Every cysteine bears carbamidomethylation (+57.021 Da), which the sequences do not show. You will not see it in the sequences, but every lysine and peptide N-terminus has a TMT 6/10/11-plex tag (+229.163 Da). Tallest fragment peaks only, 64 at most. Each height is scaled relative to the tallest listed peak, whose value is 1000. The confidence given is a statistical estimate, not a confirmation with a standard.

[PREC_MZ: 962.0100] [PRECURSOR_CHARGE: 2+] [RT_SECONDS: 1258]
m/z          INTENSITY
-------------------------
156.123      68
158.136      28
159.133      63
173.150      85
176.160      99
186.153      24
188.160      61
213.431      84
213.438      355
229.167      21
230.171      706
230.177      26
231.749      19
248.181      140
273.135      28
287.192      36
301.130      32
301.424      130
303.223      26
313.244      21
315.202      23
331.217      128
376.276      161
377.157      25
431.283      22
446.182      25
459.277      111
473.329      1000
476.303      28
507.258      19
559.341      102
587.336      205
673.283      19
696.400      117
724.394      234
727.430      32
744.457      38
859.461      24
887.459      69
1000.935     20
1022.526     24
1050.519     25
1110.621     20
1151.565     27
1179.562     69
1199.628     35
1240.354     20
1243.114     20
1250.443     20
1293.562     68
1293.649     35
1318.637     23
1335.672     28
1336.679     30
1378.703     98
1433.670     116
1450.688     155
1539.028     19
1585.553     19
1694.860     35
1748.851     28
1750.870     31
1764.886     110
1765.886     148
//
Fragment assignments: 473.329 y2; 230.171 tag ion; 724.394 b4; 587.336 b3; 376.276 y1; 1450.688 b9; 331.217 b1; 696.400 a4; 1433.670 b9-NH3; 459.277 b2; 559.341 a3; 1179.562 b7; 887.459 b5; 744.457 y4; 1199.628 y7; 301.130 internal HY; 727.430 y4-NH3; 1336.679 y8; 1335.672 b8; 273.135 internal HY-CO; 1151.565 a7; 303.223 a1; 1050.519 b6; 859.461 a5; 1022.526 a6; 1318.637 b8-NH3; 431.283 a2
Likeliest peptide: TQQHYYERDPK
Confidence: confident, 99%
Modifications: only the fixed ones
Theoretical neutral mass: 1922.0052 Da
Explained intensity: 63%
Cleavages seen: 10 of 10
Measured neutral mass: 1922.005 Da

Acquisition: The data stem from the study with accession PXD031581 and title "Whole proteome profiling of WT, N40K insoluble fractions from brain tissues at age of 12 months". The sample was sourced from Mus musculus. Recorded for this sample: run type: fraction series; material: hippocampus; time: 12 months of age; extract: RIPA-insoluble fraction (8 M urea, 2% SDS); tmt mix: wild type and N40K transgenic; fraction: 35. enzyme=trypsin. The measurements used Q Exactive HF as the mass spectrometer and HCD for fragmentation.